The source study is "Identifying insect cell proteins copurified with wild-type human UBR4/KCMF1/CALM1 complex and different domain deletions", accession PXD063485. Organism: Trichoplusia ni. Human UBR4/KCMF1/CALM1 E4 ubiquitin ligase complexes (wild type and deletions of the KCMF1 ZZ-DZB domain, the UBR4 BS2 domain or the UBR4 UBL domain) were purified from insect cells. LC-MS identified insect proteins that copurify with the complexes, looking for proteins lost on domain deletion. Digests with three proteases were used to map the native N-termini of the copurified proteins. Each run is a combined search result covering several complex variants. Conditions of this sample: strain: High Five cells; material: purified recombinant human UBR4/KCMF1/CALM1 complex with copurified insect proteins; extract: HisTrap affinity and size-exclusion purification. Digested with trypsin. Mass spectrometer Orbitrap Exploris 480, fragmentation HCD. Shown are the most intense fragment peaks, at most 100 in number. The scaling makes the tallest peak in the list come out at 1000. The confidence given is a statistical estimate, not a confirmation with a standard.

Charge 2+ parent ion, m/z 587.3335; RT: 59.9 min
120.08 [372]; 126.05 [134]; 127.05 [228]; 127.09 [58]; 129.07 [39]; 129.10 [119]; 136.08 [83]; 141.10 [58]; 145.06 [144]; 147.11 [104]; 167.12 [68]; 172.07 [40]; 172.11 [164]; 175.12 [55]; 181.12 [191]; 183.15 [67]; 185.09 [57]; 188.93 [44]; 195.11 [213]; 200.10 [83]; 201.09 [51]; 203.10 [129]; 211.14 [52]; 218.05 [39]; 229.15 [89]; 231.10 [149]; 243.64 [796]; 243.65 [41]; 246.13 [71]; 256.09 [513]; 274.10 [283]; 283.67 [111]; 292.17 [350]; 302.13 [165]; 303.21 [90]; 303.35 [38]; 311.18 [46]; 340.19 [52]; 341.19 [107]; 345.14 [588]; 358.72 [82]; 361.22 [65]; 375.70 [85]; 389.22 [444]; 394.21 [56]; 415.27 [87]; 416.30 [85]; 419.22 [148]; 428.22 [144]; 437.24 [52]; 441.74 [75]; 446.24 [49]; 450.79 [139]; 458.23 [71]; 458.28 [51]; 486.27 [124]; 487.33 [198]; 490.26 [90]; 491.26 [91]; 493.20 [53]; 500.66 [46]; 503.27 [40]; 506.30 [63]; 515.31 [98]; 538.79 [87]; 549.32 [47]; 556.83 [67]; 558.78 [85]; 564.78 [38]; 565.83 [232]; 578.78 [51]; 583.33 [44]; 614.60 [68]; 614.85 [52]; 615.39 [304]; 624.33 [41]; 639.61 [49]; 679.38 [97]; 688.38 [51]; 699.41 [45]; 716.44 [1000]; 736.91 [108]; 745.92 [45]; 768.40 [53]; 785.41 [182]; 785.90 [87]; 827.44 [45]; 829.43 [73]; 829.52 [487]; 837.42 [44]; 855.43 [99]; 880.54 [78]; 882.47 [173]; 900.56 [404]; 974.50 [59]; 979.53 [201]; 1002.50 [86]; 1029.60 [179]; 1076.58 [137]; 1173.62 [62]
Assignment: [Carbamyl]-TEALTQAIRK
Confidence: fairly confident, 90%
Modifications: carbamylation on the N-terminus; Formula: C49H88N16O17; Calculated mass: 1172.6513 Da; Intensity explained: 38%; Bonds covered: 9 of 9; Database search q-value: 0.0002; Protein match: RuvB-like helicase (LOC113508933, A0A7E5X5W2); Organism: Trichoplusia ni; Residues the ladder does not order: none
Identified fragments: y1-H2O at 129.10 | b1 at 145.06 | y1 at 147.11 | b2-H2O at 256.09 | b2 at 274.10 | y2 at 303.21 | b3 at 345.14 | y6++ at 358.72 | y7++ at 415.27 | y3 at 416.30 | y8++ at 450.79 | b4 at 458.23 | y4 at 487.33 | y9-H2O++ at 506.30 | y9++ at 515.31 | y5 at 615.39 | y6-NH3 at 699.41 | y6 at 716.44 | y7 at 829.52 | y8 at 900.56 | y9 at 1029.60